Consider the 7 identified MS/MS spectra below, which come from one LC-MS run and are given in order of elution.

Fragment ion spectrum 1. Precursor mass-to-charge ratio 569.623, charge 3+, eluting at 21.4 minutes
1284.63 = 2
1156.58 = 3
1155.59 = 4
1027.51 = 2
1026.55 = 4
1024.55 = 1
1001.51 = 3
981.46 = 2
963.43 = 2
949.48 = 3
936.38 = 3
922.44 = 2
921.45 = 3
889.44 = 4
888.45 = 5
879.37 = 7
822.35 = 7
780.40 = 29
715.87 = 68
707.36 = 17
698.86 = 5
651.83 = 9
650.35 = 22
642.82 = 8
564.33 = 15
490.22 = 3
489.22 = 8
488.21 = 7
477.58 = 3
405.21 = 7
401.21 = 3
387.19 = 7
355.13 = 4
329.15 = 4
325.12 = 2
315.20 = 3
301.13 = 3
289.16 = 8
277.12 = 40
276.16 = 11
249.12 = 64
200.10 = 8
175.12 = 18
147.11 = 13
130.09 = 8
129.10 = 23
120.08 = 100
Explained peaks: 147.11 y1 +K; 276.16 y2 +E; 564.33 y9^2; 650.35 y11^2 +GD; 715.87 y12^2 +M; 477.58 y12^3; 780.40 y13^2 +E; 277.12 b2 +FE; 651.83 b11^2; 129.10 y1-H2O; 130.09 y1-NH3; 387.19 y3-H2O; 249.12 a2; 120.08 F immonium
Assignment: FEMGDNRKPVKEEK, 99%

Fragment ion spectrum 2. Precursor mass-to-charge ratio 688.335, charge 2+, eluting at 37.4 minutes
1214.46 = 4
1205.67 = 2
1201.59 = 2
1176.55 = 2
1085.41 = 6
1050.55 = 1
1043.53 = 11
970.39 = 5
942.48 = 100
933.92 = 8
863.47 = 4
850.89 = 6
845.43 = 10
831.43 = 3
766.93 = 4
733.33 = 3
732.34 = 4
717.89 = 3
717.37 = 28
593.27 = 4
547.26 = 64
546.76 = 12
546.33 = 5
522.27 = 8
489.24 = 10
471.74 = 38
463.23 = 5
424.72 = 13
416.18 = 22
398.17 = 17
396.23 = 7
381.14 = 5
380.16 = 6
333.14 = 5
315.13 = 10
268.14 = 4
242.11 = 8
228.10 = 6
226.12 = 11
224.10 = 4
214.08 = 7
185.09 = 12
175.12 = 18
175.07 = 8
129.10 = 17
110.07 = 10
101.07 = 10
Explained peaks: 175.12 y1 +R; 547.26 y5; 717.37 y7 +GL; 845.43 y8 +Q; 942.48 y9 +P; 471.74 y9^2; 1043.53 y10 +T; 522.27 y10^2; 1201.59 y12 +GT; 175.07 b2 +SS; 333.14 b4 +GT; 463.23 y9-NH3^2; 214.08 b3-H2O; 315.13 b4-H2O; 416.18 b5-H2O; 224.10 internal PGS-H2O; 226.12 internal PQ; 242.11 internal PGS; 396.23 internal PQGL; 101.07 Q immonium
Assignment: SSGTTPQGLPGSMR, 99%

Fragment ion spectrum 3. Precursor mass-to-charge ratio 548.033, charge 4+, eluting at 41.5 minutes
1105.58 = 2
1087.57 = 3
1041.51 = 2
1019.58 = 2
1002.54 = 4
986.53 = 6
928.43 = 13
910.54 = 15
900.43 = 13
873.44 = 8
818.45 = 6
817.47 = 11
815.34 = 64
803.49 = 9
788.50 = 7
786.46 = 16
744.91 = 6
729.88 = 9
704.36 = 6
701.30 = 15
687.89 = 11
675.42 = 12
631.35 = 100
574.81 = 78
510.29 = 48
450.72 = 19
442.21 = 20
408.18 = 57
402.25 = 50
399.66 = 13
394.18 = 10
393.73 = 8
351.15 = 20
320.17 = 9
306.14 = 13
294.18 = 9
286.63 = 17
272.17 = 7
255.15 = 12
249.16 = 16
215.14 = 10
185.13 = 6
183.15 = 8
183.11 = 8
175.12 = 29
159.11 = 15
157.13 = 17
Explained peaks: 175.12 y1 +R; 803.49 y6; 402.25 y6^2; 510.29 y8^2 +SE; 574.81 y9^2 +E; 631.35 y10^2 +L; 687.89 y11^2 +I; 744.91 y12^2 +N; 320.17 b2 +YR; 286.63 b4^2 +HD; 701.30 b5 +E; 351.15 b5^2; 815.34 b6 +N; 408.18 b6^2; 928.43 b7 +I; 1041.51 b8 +L; 786.46 y6-NH3; 393.73 y6-NH3^2; 1002.54 y8-NH3; 399.66 b6-NH3^2; 900.43 a7
Assignment: YRHDENILESEPIVYRR, 99%

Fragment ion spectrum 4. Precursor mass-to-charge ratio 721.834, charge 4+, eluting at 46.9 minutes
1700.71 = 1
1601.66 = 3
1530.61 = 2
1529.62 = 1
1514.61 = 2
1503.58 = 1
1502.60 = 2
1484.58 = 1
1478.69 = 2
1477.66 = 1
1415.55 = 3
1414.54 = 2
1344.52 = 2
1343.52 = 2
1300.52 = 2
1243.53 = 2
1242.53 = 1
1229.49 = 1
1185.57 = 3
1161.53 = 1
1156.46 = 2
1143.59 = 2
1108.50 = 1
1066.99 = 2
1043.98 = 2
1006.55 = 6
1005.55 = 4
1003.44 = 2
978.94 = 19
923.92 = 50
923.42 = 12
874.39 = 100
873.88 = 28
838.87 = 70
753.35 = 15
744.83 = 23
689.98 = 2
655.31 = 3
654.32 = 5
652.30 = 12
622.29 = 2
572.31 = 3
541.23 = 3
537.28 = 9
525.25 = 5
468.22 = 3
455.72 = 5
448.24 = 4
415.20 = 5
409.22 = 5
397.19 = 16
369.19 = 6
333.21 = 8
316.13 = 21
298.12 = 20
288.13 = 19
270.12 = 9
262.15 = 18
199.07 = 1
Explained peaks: 262.15 y2 +SR; 409.22 y3 +F; 537.28 y4 +Q; 652.30 y5 +D; 753.35 y6 +T; 1003.44 y8 +SY; 1161.53 y10 +AS; 978.94 y16^2; 541.23 b5-NH3; 654.32 b6-NH3; 455.72 b8-H2O^2; 1108.50 b19-NH3^2
Assignment: QASRDLEQPSYRYEASSYTDQFSR, 90%

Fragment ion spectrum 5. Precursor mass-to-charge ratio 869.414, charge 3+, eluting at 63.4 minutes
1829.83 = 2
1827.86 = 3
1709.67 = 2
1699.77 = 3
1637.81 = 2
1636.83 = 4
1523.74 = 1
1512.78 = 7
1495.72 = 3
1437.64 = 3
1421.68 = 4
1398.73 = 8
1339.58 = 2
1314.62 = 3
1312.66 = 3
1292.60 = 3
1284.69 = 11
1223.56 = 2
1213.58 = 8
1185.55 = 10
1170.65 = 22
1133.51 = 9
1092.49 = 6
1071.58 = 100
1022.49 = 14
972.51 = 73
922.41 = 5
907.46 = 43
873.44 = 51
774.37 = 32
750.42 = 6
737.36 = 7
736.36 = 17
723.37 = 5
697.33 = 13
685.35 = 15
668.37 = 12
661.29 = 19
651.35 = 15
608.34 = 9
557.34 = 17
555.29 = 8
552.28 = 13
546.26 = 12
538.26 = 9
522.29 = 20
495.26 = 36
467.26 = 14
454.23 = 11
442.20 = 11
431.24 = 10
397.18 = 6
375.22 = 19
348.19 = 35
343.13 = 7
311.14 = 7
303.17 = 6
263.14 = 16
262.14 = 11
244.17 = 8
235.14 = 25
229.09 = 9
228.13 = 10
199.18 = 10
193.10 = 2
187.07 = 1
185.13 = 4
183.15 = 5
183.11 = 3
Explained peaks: 697.33 y6; 907.46 y8 +PL; 454.23 y8^2; 1022.49 y9 +D; 1185.55 y10 +Y; 263.14 b2 +YV; 1421.68 b13; 1699.77 b15 +YD; 235.14 a2
Assignment: YVVDSSKPSTDLEYDPLSNYSAR, 90%

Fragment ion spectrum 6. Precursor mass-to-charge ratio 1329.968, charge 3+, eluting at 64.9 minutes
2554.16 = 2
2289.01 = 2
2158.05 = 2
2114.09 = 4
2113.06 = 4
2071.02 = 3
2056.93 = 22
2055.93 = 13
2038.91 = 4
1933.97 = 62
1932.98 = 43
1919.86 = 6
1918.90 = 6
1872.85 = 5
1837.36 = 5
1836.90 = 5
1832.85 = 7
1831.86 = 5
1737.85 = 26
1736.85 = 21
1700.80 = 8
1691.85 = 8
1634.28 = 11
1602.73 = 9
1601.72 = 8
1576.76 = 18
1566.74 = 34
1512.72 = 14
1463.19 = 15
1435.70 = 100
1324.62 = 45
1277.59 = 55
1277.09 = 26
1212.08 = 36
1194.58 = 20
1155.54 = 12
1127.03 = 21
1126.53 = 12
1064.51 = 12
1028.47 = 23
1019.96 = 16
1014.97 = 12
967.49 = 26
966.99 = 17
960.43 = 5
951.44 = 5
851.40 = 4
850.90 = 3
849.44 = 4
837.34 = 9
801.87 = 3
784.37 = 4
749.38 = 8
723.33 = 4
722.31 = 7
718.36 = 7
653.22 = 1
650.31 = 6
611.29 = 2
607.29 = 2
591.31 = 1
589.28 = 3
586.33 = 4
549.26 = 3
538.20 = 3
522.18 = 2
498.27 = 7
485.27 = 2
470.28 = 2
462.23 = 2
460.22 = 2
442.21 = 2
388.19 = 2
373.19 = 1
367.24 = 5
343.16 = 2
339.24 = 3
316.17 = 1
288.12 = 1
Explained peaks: 462.23 y4; 549.26 y5 +S; 650.31 y6 +T; 749.38 y7 +V; 1194.58 y12; 1435.70 y15 +PGS; 718.36 y15^2; 1566.74 y16 +M; 1736.85 y18 +GI; 1932.98 y20 +PV; 966.99 y20^2; 1836.90 y36^2; 316.17 b3 +ALM; 373.19 b4 +G; 460.22 b5 +S; 607.29 b6 +F; 722.31 b7 +D; 837.34 b8 +D; 1064.51 b10 +KV; 723.33 b13^2 +EDH; 1601.72 b15 +GV; 1700.80 b16 +V; 850.90 b16^2; 1831.86 b17 +M; 1918.90 b18 +S; 2055.93 b19 +H; 1028.47 b19^2; 1126.53 b21^2 +PV; 1277.09 b24^2 +GIM; 442.21 b5-H2O; 589.28 b6-H2O; 951.44 b18-NH3^2; 2038.91 b19-NH3; 1019.96 b19-NH3^2; 288.12 internal SEA; 367.24 internal PVGI; 498.27 internal PVGIM; 851.40 b16^2 13C; 967.49 y20^2 13C; 1127.03 b21^2 13C; 1277.59 b24^2 13C; 1602.73 b15 13C; 1737.85 y18 13C; 1933.97 y20 13C; 2056.93 b19 13C
Assignment: ALMGSFDDKVEDHGVVMSHPVGIMPGSASTSVVTSSEAR, 99%

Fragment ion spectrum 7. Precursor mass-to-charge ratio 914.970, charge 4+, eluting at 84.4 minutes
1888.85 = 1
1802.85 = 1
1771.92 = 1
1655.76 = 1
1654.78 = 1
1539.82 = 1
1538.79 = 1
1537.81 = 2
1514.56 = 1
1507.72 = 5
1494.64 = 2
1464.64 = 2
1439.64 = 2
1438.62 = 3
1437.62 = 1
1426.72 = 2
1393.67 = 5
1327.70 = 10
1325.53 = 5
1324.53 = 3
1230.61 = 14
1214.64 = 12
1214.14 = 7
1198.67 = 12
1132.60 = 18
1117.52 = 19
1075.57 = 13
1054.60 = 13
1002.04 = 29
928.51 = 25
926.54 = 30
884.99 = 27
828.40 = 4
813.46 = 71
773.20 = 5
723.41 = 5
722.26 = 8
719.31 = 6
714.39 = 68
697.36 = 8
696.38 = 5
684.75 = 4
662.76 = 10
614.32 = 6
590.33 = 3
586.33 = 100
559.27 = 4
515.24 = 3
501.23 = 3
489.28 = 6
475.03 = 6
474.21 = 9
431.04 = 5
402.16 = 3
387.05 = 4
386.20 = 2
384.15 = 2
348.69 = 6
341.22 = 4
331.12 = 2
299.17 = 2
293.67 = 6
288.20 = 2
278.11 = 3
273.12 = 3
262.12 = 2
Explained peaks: 614.32 y6; 884.99 y16^2; 590.33 y16^3; 928.51 y17^2 +S; 1002.04 y18^2 +F; 1075.57 y19^2 +F; 1132.60 y20^2 +N; 1214.14 y21^2 +Y; 1117.52 b10; 559.27 b10^2; 1230.61 b11 +I; 1393.67 b12 +Y; 1507.72 b13 +N; 1654.78 b14 +F; 714.39 y13-NH3^2; 1214.64 y21^2 13C
Assignment: GLPYRATENDIYNFFSPLNPVRVHIEIGPDGR, 90%

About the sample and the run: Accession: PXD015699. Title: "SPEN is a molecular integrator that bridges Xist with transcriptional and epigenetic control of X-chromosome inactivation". The sample was taken from Mus musculus. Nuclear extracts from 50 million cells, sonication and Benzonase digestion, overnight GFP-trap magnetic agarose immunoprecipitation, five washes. Sample details: material: nuclear extract; extract: GFP-trap immunoprecipitate. For digestion, trypsin was used. Which instrument and fragmentation? Q Exactive HF-X and HCD.